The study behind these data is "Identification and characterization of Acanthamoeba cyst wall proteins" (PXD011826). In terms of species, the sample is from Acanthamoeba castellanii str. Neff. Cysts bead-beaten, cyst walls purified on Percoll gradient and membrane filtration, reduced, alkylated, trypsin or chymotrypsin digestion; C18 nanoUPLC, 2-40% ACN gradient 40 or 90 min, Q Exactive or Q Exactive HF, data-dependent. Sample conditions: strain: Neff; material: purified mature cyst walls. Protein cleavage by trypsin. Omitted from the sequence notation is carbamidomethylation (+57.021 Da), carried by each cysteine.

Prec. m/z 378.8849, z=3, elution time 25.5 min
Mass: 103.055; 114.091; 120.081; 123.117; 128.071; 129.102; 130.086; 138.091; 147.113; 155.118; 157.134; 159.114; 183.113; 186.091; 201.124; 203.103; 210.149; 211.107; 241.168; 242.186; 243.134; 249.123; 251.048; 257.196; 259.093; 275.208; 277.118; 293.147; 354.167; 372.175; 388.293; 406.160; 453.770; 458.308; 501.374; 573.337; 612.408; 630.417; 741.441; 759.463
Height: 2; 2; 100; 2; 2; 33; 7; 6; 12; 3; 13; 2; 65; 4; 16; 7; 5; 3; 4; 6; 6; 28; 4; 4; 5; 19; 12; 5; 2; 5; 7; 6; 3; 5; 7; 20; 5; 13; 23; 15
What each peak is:
m/z 120.081: immonium F
m/z 129.102: y1-H2O
m/z 130.086: y1-NH3
m/z 147.113: y1
m/z 201.124: a2
m/z 211.107: b2-H2O
m/z 242.186: int. IK
m/z 243.134: int. EL
m/z 249.123: int. FE-CO
m/z 257.196: y2-H2O
m/z 259.093: int. EE
m/z 275.208: y2
m/z 277.118: int. FE
m/z 354.167: int. EEL-H2O
m/z 372.175: int. EEL
m/z 388.293: y3
m/z 406.160: int. FEE
m/z 453.770: y7++
m/z 501.374: y4
m/z 612.408: y5-H2O
m/z 630.417: y5
m/z 741.441: y6-H2O
m/z 759.463: y6
Top hit: EVFEELIKK (almost certain)
Mods: none; Chemical formula: C53H87N11O16; Intensity explained: 69%; Bond coverage: 7 of 8; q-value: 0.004; Residues whose order the peaks leave open: E1-V2